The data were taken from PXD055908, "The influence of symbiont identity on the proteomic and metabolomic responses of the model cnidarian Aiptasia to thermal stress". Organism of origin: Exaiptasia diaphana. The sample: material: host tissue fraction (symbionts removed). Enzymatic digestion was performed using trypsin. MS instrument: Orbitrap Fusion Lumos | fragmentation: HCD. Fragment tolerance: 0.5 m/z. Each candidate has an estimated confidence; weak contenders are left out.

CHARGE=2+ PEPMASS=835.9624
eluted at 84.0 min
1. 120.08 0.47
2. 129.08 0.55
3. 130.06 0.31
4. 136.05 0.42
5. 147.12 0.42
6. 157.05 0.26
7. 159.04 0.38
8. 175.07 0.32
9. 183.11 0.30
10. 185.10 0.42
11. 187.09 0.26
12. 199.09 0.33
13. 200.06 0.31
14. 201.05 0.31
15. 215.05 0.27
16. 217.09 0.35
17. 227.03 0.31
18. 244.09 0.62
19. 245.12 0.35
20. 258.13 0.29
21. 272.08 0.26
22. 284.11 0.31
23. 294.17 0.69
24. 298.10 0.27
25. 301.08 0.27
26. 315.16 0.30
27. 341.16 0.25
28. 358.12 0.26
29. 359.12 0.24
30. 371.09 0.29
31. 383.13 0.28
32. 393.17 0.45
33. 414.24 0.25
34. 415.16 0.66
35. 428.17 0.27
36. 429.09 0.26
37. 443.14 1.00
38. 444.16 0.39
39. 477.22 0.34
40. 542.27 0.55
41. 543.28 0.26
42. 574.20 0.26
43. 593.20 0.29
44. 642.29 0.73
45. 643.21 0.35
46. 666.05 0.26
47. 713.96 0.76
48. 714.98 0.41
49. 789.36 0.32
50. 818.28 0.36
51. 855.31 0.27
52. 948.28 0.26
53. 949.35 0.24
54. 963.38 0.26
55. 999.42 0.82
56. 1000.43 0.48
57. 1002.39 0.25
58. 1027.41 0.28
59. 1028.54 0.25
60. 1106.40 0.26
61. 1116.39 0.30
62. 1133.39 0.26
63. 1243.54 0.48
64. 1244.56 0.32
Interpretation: LAQDPFPLFPGEVLK
P(correct): 99%
Modifications: none; Theoretical neutral mass: 1669.9079 Da; Error: +1.4 ppm; Explained intensity: 27%; Protein match: Major vault protein (A0A913Y779); Residues: 122-136; Protein's organism: Exaiptasia diaphana; Neutral mass: 1669.910 Da; Residues the ladder does not order: L1-A2, Q3-D4, P7-L8, P10-L14
Peak identities:
- 999.42: y9
- 642.29: y6
- 129.08: y1-H2O
- 1243.54: y11
- 1000.43: y9 isotope
- 120.08: imm. F
- 185.10: b2
- 147.12: y1
- 643.21: y6 isotope
- 1244.56: y11 isotope
- 789.36: y7
- 428.17: b4
- 157.05: a2
- 574.20: y10 2+
- 341.16: y3-H2O